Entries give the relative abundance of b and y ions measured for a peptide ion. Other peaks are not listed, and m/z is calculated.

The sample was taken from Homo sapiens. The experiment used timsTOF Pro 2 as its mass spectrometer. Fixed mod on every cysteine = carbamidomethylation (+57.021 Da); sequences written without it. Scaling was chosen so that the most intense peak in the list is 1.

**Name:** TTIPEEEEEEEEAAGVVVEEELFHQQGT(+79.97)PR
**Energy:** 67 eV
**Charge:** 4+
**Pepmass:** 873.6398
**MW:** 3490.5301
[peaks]
175.119   0.586 <y1>
227.096   0.538 <y3^2+>
272.172   1.000 <y2>
413.239   0.138 <b4>
453.186   0.476 <y3>
510.207   0.421 <y4>
525.729   0.497 <y8^2+>
542.282   0.683 <b5>
638.266   0.338 <y5>
671.325   0.297 <b6>
711.314   0.310 <y11^2+>
766.324   0.435 <y6>
775.835   0.421 <y12^2+>
800.367   0.642 <b7>
825.370   0.600 <y13^2+>
874.904   0.834 <y14^2+>
903.383   0.338 <y7>
924.438   0.290 <y15^2+>
929.410   0.393 <b8>
952.949   0.427 <y16^2+>
988.467   0.379 <y17^2+>
1023.986   0.365 <y18^2+>
1050.452   0.186 <y8>
1058.452   0.297 <b9>
1088.507   0.572 <y19^2+>
1153.028   0.579 <y20^2+>
1187.495   0.352 <b10>
1292.578   0.303 <y10>
1316.538   0.490 <b11>
1421.621   0.138 <y11>
1540.156   0.331 <y26^2+>
1550.664   0.207 <y12>
1610.690   0.214 <b28^2+>
1649.732   0.248 <y13>
1748.800   0.331 <y14>

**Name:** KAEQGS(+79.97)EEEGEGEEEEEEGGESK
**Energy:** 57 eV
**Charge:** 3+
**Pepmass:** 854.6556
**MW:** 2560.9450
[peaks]
234.145   0.314 <y2>
329.182   0.328 <b3>
363.187   0.281 <y3>
405.655   0.344 <b7^2+>
420.209   0.625 <y4>
457.241   0.216 <b4>
470.176   0.260 <b8^2+>
477.230   1.000 <y5>
514.262   0.213 <b5>
534.698   0.321 <b9^2+>
561.725   0.139 <y10^2+>
563.208   0.149 <b10^2+>
606.273   0.777 <y6>
626.247   0.304 <y11^2+>
627.730   0.267 <b11^2+>
654.757   0.260 <y12^2+>
656.240   0.334 <b12^2+>
719.279   0.331 <y13^2+>
720.762   0.274 <b13^2+>
735.316   0.595 <y7>
747.789   0.257 <y14^2+>
785.283   0.223 <b14^2+>
810.303   0.216 <b7>
812.311   0.301 <y15^2+>
864.358   0.581 <y8>
876.832   0.274 <y16^2+>
914.326   0.132 <b16^2+>
939.346   0.432 <b8>
941.353   0.162 <y17^2+>
993.401   0.547 <y9>
1053.363   0.223 <y19^2+>
1068.388   0.287 <b9>
1122.443   0.334 <y10>
1125.410   0.406 <b10>
1164.911   0.209 <b21^2+>
1208.427   0.220 <b22^2+>
1217.432   0.078 <y22^2+>
1251.486   0.098 <y11>
1254.452   0.152 <b11>
1308.507   0.517 <y12>
1311.474   0.149 <b12>
1437.550   0.061 <y13>
1440.516   0.169 <b13>
1494.571   0.081 <y14>
1569.559   0.162 <b14>
1698.601   0.101 <b15>

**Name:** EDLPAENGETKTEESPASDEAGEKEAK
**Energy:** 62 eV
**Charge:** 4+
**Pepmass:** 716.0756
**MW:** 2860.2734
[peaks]
218.150   0.741 <y2>
245.077   0.689 <b2>
347.193   1.000 <y3>
358.161   0.161 <b3>
366.698   0.471 <y7^2+>
475.287   0.431 <y4>
526.251   0.069 <b5>
532.249   0.374 <y10^2+>
567.767   0.535 <y11^2+>
604.330   0.253 <y5>
616.294   0.667 <y12^2+>
659.810   0.328 <y13^2+>
661.352   0.379 <y6>
724.331   0.396 <y14^2+>
732.389   0.351 <y7>
839.376   0.281 <y16^2+>
861.431   0.316 <y8>
903.424   0.402 <y17^2+>
953.947   0.615 <y18^2+>
955.400   0.402 <b9>
976.458   0.259 <y9>
1046.979   0.115 <y20^2+>
1063.490   0.425 <y10>
1129.483   0.075 <b22^2+>
1134.527   0.316 <y11>
1168.522   0.374 <y22^2+>
1204.041   0.328 <y23^2+>
1231.580   0.425 <y12>
1318.612   0.184 <y13>
1447.655   0.178 <y14>
1630.708   0.149 <b15>
1677.745   0.247 <y16>
1805.840   0.247 <y17>

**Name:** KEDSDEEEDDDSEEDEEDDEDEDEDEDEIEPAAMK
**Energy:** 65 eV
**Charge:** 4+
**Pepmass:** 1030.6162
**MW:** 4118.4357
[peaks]
258.145   0.344 <b2>
278.153   0.771 <y2>
349.190   0.754 <y3>
373.172   0.647 <b3>
420.228   0.336 <y4>
444.728   0.524 <y8^2+>
460.204   0.394 <b4>
502.242   0.410 <y9^2+>
517.280   0.549 <y5>
575.231   0.935 <b5>
596.710   0.434 <b10^2+>
646.323   1.000 <y6>
697.739   0.377 <b12^2+>
704.273   0.533 <b6>
746.311   0.598 <y13^2+>
759.407   0.475 <y7>
762.261   0.803 <b13^2+>
826.782   0.688 <b14^2+>
833.316   0.443 <b7>
888.450   0.664 <y8>
962.359   0.188 <b8>
1003.477   0.320 <y9>
1013.338   0.443 <b17^2+>
1077.385   0.418 <b9>
1132.519   0.262 <y10>
1247.546   0.123 <y11>
1307.439   0.188 <b11>
1376.589   0.254 <y12>
1394.471   0.394 <b12>
1491.616   0.229 <y13>
1494.469   0.680 <b25^2+>
1523.514   0.418 <b13>
1652.557   0.180 <b14>
1737.567   0.492 <b29^2+>
1767.583   0.188 <b15>
1802.089   0.558 <b30^2+>
1896.626   0.148 <b16>
1921.652   0.262 <b33^2+>

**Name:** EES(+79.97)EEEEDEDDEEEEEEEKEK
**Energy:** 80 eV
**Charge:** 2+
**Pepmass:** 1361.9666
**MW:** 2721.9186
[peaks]
259.092   0.449 <b2>
276.155   0.390 <y2>
404.250   0.644 <y3>
426.091   0.254 <b3>
533.293   1.000 <y4>
555.133   0.224 <b4>
662.336   0.478 <y5>
684.176   0.551 <b5>
791.378   0.463 <y6>
813.219   0.215 <b6>
920.421   0.302 <y7>
942.261   0.122 <b7>
1049.463   0.293 <y8>
1057.288   0.215 <b8>
1178.506   0.439 <y9>
1307.548   0.171 <y10>
1422.575   0.219 <y11>
1537.602   0.185 <y12>
1666.645   0.205 <y13>
1781.672   0.229 <y14>
1910.714   0.283 <y15>